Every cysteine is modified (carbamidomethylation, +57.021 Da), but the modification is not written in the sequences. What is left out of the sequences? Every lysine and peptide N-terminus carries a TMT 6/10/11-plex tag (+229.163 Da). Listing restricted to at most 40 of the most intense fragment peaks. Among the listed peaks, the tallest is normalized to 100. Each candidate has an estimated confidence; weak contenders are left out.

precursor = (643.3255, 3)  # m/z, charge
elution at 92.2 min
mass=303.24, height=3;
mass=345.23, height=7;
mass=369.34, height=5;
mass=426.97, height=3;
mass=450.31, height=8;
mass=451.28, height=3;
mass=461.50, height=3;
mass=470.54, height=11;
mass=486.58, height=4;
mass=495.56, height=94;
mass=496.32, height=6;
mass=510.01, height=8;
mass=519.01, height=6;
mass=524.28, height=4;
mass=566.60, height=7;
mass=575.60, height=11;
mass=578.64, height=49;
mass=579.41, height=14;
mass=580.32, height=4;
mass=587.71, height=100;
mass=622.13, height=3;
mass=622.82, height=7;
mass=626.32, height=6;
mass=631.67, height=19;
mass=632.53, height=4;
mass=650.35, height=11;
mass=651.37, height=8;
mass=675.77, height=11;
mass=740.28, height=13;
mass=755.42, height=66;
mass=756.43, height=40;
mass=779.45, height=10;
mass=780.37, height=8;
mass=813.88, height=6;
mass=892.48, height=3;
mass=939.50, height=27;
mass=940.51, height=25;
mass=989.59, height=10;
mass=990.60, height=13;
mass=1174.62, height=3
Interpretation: DPPSEPSPLEAEFQR [very high]
PTMs: only the fixed ones
Molecular formula: C82[13C]4H131N20[15N]O29
Monoisotopic mass: 1926.9526 Da
Precursor mass error: +1.1 ppm
Explained intensity: 70%
Bond coverage: 10 of 14
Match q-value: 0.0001
Source protein: Receptor-type tyrosine-protein phosphatase C (PTPRC, P08575)
Species: Homo sapiens
Observed mass: 1926.955 Da
Order not fixed by the main ion series: P2-S4, P6-S7, Q14-R15
Peak labels:
587.71: y10^2
495.56: y8^2
755.42: b5
756.43: b5 M+1
939.50: b7
740.28: b12^2
575.60: b9^2
675.77: b11^2
470.54: b7^2
650.35: y5
779.45: y6
989.59: y8
510.01: b8-18^2
450.31: y3
345.23: b1
519.01: b8^2
626.32: b4
451.28: y3 M+1
892.48: y7
303.24: y2
461.50: b7-18^2

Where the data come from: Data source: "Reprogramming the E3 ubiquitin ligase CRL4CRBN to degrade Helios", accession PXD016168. Species of origin: Homo sapiens. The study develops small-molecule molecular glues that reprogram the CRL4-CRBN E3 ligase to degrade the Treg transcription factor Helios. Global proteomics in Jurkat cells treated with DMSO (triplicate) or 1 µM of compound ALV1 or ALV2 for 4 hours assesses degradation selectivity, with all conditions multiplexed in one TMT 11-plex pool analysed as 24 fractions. Sample details: run type: fraction series; strain: Jurkat; material: cells; health: T-cell acute lymphoblastic leukemia cell line; time: 4 hours; tmt channels: vehicle (DMSO) x3, ALV1 1 µM, ALV2 1 µM; fraction: 14. The proteins had been digested by trypsin. Instrument used: Orbitrap Fusion Lumos. Fragmentation used: CID. Fragment masses are of low resolution, good to about 0.5 m/z.